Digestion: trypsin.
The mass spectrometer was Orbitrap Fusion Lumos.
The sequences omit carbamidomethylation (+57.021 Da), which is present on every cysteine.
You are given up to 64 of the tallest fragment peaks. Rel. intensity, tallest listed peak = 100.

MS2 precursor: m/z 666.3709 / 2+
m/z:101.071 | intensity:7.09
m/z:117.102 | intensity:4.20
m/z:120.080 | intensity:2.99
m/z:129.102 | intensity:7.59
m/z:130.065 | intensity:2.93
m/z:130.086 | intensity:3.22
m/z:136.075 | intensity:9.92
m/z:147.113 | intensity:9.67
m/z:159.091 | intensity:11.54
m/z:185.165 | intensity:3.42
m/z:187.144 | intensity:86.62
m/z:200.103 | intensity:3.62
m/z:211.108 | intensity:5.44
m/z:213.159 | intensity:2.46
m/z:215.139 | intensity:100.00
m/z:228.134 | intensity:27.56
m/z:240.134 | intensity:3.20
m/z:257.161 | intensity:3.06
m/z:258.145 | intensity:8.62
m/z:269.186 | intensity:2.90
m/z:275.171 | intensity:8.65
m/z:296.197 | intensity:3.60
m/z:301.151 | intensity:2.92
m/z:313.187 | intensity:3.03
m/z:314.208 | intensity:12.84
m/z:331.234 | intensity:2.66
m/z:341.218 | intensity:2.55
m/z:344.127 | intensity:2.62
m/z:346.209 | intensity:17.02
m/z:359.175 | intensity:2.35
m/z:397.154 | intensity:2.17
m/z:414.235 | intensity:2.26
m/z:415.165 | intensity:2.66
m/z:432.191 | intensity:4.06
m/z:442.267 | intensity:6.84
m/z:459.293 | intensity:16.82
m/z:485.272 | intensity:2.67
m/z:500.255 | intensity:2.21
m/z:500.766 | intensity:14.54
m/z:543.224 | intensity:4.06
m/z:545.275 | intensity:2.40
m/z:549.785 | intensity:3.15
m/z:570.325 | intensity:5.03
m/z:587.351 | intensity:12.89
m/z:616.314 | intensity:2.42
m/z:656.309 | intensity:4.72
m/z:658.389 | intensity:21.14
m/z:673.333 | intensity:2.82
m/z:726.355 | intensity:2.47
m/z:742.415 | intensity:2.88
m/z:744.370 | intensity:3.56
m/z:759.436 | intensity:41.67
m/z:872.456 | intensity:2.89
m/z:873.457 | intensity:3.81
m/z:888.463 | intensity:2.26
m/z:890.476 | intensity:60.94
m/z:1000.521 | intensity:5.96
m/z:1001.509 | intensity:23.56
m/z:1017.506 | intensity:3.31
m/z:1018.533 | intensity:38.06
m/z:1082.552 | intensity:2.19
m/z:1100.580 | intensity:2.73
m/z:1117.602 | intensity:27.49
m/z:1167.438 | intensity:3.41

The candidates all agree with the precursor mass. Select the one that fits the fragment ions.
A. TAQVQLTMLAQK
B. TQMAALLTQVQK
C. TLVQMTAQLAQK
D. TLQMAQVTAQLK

C

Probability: 99%
What each peak is: 147.113: y1 | 275.171: y2 | 346.209: y3 | 459.293: y4 | 587.351: y5 | 658.389: y6 | 759.436: y7 | 890.476: y8 | 1018.533: y9 | 1117.602: y10 | 215.139: b2 | 314.208: b3 | 442.267: b4 | 873.457: b8 | 129.102: y1-H2O | 130.086: y1-NH3 | 257.161: y2-H2O | 258.145: y2-NH3 | 570.325: y5-NH3 | 742.415: y7-NH3 | 1000.521: y9-H2O | 1001.509: y9-NH3 | 500.766: y9-H2O(2+) | 1100.580: y10-NH3 | 296.197: b3-H2O | 187.144: a2 | 185.165: LV-CO internal | 200.103: AQ internal | 213.159: LV internal | 228.134: VQ internal | 301.151: TAQ internal | 313.187: AQL internal | 341.218: LVQ internal | 359.175: VQM internal | 414.235: TAQL internal | 432.191: QMTA internal | 101.071: Q immonium